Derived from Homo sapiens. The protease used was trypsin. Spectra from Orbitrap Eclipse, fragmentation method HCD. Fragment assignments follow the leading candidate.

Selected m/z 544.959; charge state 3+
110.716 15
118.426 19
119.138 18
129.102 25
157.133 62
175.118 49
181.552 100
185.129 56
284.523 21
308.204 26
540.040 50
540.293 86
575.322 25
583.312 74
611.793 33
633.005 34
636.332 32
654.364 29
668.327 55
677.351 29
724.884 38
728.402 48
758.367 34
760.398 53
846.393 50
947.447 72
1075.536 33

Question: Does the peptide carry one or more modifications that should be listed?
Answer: Yes, namely oxidation on M5.

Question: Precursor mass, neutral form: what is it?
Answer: Evaluating 3 × (m/z − 1.00728) gives 1631.855 Da.

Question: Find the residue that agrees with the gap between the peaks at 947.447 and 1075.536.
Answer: Observed difference: 128.089. Matching residue: lysine (K). Residue mass: 128.095.

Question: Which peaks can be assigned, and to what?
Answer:
y1 +R: 175.118
y7: 846.393
y8 +T: 947.447
y9 +K: 1075.536
y10++ +M[+15.9949]: 611.793
y11++ +L: 668.327
y12++ +I: 724.884
y13++ +A: 760.398
b2 +LA: 185.129
y11-CH4SO++: 636.332
a2: 157.133

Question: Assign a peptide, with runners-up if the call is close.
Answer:
- LAILM[+15.9949]KTAEENLDR	0.99